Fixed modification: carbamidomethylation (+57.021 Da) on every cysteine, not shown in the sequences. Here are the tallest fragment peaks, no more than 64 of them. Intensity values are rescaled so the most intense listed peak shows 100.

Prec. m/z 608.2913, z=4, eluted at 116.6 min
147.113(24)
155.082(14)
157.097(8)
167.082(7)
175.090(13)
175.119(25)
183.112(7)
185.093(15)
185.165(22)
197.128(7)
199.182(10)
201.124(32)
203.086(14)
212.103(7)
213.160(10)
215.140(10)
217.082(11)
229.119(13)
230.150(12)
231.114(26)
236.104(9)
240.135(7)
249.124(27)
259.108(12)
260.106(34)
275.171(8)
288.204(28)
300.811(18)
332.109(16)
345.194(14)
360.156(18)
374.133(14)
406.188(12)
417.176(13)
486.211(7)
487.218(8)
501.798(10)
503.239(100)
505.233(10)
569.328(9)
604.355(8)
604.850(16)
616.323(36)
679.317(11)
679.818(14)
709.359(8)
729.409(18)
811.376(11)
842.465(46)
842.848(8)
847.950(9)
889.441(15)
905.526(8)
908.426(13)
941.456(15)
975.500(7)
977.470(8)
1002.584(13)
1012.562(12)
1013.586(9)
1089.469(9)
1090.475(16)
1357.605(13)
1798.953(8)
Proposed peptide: HKDTQVTMGPFDPSCLLPACR [good, 90%]
Modified residues: only the fixed ones; Formula: C103H164N30O32S3; Precursor error: +2.9 ppm; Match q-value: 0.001; Precursor neutral mass: 2429.136 Da
Explained peaks:
147.113(24) (none)
155.082(14) (none)
157.097(8) (none)
167.082(7) (none)
175.090(13) (none)
175.119(25) (y1)
183.112(7) (none)
185.093(15) (none)
185.165(22) (none)
197.128(7) (none)
199.182(10) (none)
201.124(32) (none)
203.086(14) (none)
212.103(7) (none)
213.160(10) (none)
215.140(10) (none)
217.082(11) (none)
229.119(13) (none)
230.150(12) (none)
231.114(26) (none)
236.104(9) (none)
240.135(7) (none)
249.124(27) (none)
259.108(12) (none)
260.106(34) (none)
275.171(8) (none)
288.204(28) (none)
300.811(18) (none)
332.109(16) (none)
345.194(14) (none)
360.156(18) (int PFD)
374.133(14) (none)
406.188(12) (y3)
417.176(13) (int GPFD)
486.211(7) (y4-NH3)
487.218(8) (none)
501.798(10) (none)
503.239(100) (y4)
505.233(10) (none)
569.328(9) (none)
604.355(8) (none)
604.850(16) (none)
616.323(36) (y5)
679.317(11) (b12++)
679.818(14) (b12++ isotope)
709.359(8) (b6)
729.409(18) (y6)
811.376(11) (none)
842.465(46) (none)
842.848(8) (none)
847.950(9) (none)
889.441(15) (y7)
905.526(8) (none)
908.426(13) (none)
941.456(15) (b8)
975.500(7) (none)
977.470(8) (none)
1002.584(13) (none)
1012.562(12) (none)
1013.586(9) (none)
1089.469(9) (none)
1090.475(16) (none)
1357.605(13) (b12)
1798.953(8) (none)

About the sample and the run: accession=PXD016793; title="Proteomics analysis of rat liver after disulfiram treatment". The material is from Rattus norvegicus. Sample details: strain: Sprague-Dawley; material: liver; treatment: none (standard diet alone); dose: 0 mg/kg body weight; medium: standard diet; time: 12 weeks. Protein cleavage by trypsin. The peptide ions were fragmented by HCD; the mass spectrometer was Q Exactive.